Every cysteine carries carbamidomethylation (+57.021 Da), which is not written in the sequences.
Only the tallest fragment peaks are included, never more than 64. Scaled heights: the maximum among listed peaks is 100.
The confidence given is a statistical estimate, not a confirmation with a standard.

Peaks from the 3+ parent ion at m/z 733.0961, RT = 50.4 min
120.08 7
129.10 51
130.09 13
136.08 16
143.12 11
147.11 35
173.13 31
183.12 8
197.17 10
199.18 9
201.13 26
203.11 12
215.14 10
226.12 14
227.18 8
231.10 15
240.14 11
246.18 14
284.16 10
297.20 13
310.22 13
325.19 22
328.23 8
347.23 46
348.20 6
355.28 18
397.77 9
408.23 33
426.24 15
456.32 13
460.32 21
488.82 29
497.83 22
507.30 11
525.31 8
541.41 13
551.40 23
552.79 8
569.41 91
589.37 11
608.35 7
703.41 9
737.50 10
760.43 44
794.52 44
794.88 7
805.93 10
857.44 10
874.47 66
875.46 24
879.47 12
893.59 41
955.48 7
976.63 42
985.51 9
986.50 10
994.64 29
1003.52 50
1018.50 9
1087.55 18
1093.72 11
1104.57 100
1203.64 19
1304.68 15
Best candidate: KIITIPAGVTVTENGNEITVK
Match probability: 99%
Lower-ranked matches: none found
Modified residues: none; Elemental formula: C97H169N25O32; Calculated mass: 2196.2365 Da; Precursor error: +13.6 ppm; Matched intensity: 86%; Backbone bonds with an ion: 16 of 20; Organism: Carnobacterium maltaromaticum; Precursor neutral mass: 2196.266 Da; Residues whose order the peaks leave open: K1-I3, P6-A7, N16-E17
Annotation:
120.08 7 ?
129.10 51 y1-H2O
130.09 13 y1-NH3
136.08 16 ?
143.12 11 ?
147.11 35 y1
173.13 31 internal VT-CO
183.12 8 internal VT-H2O
197.17 10 ?
199.18 9 internal II-CO
201.13 26 internal VT
203.11 12 internal TE-CO
215.14 10 internal IT
226.12 14 internal PAG
227.18 8 internal II
231.10 15 internal TE
240.14 11 ?
246.18 14 y2
284.16 10 ?
297.20 13 ?
310.22 13 internal IIT-H2O
325.19 22 internal PAGV
328.23 8 internal IIT
347.23 46 y3
348.20 6 ?
355.28 18 b3
397.77 9 b8^2
408.23 33 ?
426.24 15 internal PAGVT
456.32 13 b4
460.32 21 y4
488.82 29 b10-H2O^2
497.83 22 b10^2
507.30 11 ?
525.31 8 internal PAGVTV
541.41 13 a5
551.40 23 b5-H2O
552.79 8 y10^2
569.41 91 b5
589.37 11 b12-NH3^2
608.35 7 ?
703.41 9 y6
737.50 10 b7
760.43 44 y7
794.52 44 b8
794.88 7 ?
805.93 10 y16-H2O^2
857.44 10 y8-NH3
874.47 66 y8
875.46 24 ?
879.47 12 ?
893.59 41 b9
955.48 7 ?
976.63 42 b10-H2O
985.51 9 y9-H2O
986.50 10 y9-NH3
994.64 29 b10
1003.52 50 y9
1018.50 9 ?
1087.55 18 y10-NH3
1093.72 11 b11
1104.57 100 y10
1203.64 19 y11
1304.68 15 y12

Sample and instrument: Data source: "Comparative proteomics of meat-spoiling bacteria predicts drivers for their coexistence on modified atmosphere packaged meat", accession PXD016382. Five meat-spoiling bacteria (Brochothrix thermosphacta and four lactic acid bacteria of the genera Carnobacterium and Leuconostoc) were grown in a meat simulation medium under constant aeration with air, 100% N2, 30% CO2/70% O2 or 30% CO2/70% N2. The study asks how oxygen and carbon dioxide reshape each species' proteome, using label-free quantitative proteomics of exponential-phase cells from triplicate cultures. Recorded for this sample: material: bacterial cells; medium: meat simulation medium; time: exponential growth phase. Digested with trypsin. The instrument in this experiment was Q Exactive HF-X; ions were fragmented by HCD.